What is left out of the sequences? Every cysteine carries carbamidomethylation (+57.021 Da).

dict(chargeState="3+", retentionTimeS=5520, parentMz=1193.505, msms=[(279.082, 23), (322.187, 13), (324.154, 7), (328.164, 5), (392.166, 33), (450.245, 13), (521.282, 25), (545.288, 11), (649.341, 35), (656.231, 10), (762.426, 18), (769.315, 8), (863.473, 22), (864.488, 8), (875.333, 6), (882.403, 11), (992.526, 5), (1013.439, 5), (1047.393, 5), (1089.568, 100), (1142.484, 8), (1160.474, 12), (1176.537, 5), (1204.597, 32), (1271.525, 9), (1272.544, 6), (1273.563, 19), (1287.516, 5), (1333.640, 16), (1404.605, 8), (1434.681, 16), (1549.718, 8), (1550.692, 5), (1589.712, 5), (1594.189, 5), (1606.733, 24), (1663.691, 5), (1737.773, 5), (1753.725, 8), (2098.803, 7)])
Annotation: 322.187: y2 +FR, 450.245: y3 +Q, 521.282: y4 +A, 649.341: y5 +Q, 762.426: y6 +L, 863.473: y7 +T, 1089.568: y9 +PE, 545.288: y9²⁺, 1204.597: y10 +D, 1333.640: y11 +E, 1434.681: y12 +T, 1549.718: y13 +D, 1606.733: y14 +G, 1737.773: y15 +M, 1594.189: y27²⁺, 279.082: b2 +M(+15.99)M, 392.166: b3 +L, 1047.393: b9, 1160.474: b10 +L, 1273.563: b11 +L, 1589.712: y14-NH3, 324.154: internal-PPE, 656.231: internal-PPECGD
Possible identities:
1) M(+15.99)MLPPECGDLLM(+15.99)EEYMGDTEDPETLQAQFR (prob. 0.35)
2) MM(+15.99)LPPECGDLLM(+15.99)EEYMGDTEDPETLQAQFR (prob. 0.30)
3) M(+15.99)MLPPECGDLLMEEYM(+15.99)GDTEDPETLQAQFR (prob. 0.15)
4) MM(+15.99)LPPECGDLLMEEYM(+15.99)GDTEDPETLQAQFR (prob. 0.15)
Taxon: Mus musculus

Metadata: Organism of origin: Mus musculus. Experimental condition: strain: C57BL/6; material: jejunum enterocytes. Digestion enzyme: trypsin. Fragmentation technique: HCD.